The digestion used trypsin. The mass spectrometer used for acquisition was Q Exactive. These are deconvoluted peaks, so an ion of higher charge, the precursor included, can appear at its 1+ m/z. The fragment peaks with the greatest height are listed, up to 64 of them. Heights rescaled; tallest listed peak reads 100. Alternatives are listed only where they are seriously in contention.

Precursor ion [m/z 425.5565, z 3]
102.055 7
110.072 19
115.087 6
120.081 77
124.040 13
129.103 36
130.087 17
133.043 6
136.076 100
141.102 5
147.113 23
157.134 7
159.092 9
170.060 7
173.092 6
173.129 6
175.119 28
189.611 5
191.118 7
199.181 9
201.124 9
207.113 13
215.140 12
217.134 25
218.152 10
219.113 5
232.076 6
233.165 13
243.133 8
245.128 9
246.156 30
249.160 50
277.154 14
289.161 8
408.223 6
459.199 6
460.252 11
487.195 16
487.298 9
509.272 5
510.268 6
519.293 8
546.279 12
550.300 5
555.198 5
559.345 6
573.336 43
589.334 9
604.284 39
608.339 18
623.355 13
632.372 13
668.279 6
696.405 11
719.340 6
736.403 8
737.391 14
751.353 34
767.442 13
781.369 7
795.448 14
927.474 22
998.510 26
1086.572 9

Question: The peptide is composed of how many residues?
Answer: 11 residues in total.

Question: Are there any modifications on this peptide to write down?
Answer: Yes, record carbamidomethylation on C4.

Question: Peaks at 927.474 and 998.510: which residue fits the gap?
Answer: Gap: 71.036 | Match: alanine (A) | Residue mass: 71.037

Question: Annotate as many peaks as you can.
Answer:
147.11	y_1+ +K
218.15	y_2+ +A
559.35	y_5+ +DLL
696.41	y_6+ +H
767.44	y_7+ +A
927.47	y_8+ +C(+57.02)
998.51	y_9+ +A
277.15	b_2+ +LY
129.10	y_1-H2O+
130.09	y_1-NH3+
201.12	y_2-NH3+
249.16	a_2+
110.07	immonium H
133.04	immonium C(cam)
136.08	immonium Y

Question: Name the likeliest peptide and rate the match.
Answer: LYAC(+57.02)AHDLLAK, high, 99%